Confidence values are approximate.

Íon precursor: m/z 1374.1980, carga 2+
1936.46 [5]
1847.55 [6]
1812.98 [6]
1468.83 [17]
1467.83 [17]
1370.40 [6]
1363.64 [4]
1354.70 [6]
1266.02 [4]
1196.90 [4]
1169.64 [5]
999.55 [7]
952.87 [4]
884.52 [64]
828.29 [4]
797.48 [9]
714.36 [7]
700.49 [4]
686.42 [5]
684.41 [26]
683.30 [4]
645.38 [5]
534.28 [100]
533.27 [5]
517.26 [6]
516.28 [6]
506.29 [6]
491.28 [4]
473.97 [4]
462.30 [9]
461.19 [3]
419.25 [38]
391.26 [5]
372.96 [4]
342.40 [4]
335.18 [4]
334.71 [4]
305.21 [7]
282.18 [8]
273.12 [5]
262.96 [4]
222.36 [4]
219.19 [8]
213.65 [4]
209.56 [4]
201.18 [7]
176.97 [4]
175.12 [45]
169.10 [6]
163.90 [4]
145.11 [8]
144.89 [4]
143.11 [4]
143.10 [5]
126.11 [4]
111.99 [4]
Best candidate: [iTRAQ8plex]-NDPM[Oxidation]ASGATDLANAVDSLPALLDR (strong, 90%)
Mods: an iTRAQ 8-plex tag on the N-terminus and oxidation on M4; Formula: C108[13C]7H191N32[15N]O42S; Calculated monoisotopic mass: 2746.3750 Da; Error: +2.3 ppm; Share of listed intensity explained: 65%; Taxon: Phaeodactylum tricornutum; Measured neutral mass: 2746.381 Da; Residues the ladder does not order: P3-D10, L11-N13, A14-V15, P19-D23
Ions assigned:
169.10 int. PA
175.12 y1
273.12 y2-NH3
282.18 int. LPA
391.26 a1
419.25 b1
506.29 a2
517.26 b2-NH3
534.28 b2
684.41 y6
797.48 y7
884.52 y8
999.55 y9
1169.64 y11
1467.83 y14
1468.83 y14 isotope

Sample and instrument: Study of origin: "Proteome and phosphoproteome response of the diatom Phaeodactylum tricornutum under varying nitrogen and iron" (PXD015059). The sample derives from Phaeodactylum tricornutum. Digestion was done with trypsin. Analysis was carried out on LTQ Orbitrap Velos.